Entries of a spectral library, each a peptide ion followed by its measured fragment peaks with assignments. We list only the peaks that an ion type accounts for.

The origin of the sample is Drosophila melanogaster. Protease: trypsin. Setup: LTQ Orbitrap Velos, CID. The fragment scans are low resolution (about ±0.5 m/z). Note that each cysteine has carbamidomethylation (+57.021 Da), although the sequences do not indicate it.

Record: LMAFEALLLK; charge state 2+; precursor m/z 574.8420
m/z 217.10, intensità 0.187 a2
m/z 245.18, intensità 0.120 b2
m/z 463.35, intensità 0.038 b4
m/z 486.46, intensità 0.061 y4
m/z 686.51, intensità 0.218 y6
m/z 687.46, intensità 0.038 y6 13C
m/z 776.52, intensità 0.057 b7
m/z 833.49, intensità 0.247 y7
m/z 834.44, intensità 0.068 y7 13C
m/z 889.56, intensità 0.049 b8
m/z 904.59, intensità 1.000 y8
m/z 905.55, intensità 0.214 y8 13C
m/z 1035.61, intensità 0.071 y9
ID confidence: confident

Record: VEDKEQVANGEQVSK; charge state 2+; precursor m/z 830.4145
m/z 583.28, intensità 0.298 b5-18
m/z 590.24, intensità 0.130 y5
m/z 601.29, intensità 0.313 b5
m/z 647.43, intensità 0.197 y6
m/z 658.87, intensità 0.401 y12^2+
m/z 711.32, intensità 0.115 b6-18
m/z 716.58, intensità 1.000 y13^2+
m/z 729.34, intensità 0.240 b6
m/z 761.46, intensità 0.473 y7
m/z 762.40, intensità 0.206 y7 13C
m/z 781.03, intensità 0.240 y14^2+
m/z 931.53, intensità 0.499 y9
m/z 932.52, intensità 0.298 y9 13C
m/z 1042.51, intensità 0.258 y10-17 or a10
m/z 1059.52, intensità 0.385 y10
m/z 1060.52, intensità 0.218 y10 13C
m/z 1188.60, intensità 0.451 y11
m/z 1189.51, intensità 0.233 y11 13C
m/z 1327.63, intensità 0.114 b12
ID confidence: confident